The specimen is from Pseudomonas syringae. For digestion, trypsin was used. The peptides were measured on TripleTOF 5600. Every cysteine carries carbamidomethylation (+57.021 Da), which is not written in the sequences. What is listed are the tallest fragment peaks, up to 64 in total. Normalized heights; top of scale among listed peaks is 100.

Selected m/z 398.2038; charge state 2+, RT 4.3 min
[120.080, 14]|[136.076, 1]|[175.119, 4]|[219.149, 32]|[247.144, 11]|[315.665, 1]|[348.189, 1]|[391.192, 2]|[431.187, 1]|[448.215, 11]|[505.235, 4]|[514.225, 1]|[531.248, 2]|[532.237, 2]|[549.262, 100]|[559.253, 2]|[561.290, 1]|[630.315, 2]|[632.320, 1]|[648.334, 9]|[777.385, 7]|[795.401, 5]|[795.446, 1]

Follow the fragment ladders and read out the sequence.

Precursor: m/z 398.2038; charge: 2+; neutral mass: 794.393 Da.

y series, reading in from the C-terminus, initial value water plus a proton (19.018):
y1 175.119: +156.101 = R
y3 391.192: +216.073 = a gap consistent with D + T, or E + S
y4 448.215: +57.023 = G
y5 549.262: +101.047 = T
y6 648.334: +99.072 = V
MH+ minus the last y ion: 147.07 = F

Take a proton (1.007) as the start and read the b series from the N-terminus:
b2 247.144: +246.137 = a gap consistent with F + V
b3 348.189: +101.045 = T

Sequence with mass gaps: FVTG[gap 216.073]R.

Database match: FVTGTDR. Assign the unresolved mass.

216.073: TD, 216.075 by calculation
The whole peptide comes to 794.392 Da, against 794.393 measured.

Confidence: confident, 99%
Peaks accounted for: 549.262 -> y5 | 219.149 -> a2 | 120.080 -> imm. F | 247.144 -> b2 | 448.215 -> y4 | 648.334 -> y6 | 795.401 -> precursor | 175.119 -> y1 | 532.237 -> y5-17 | 630.315 -> y6-18 | 531.248 -> y5-18 | 391.192 -> y3 | 348.189 -> b3 | 315.665 -> y6-18^2 | 431.187 -> y4-17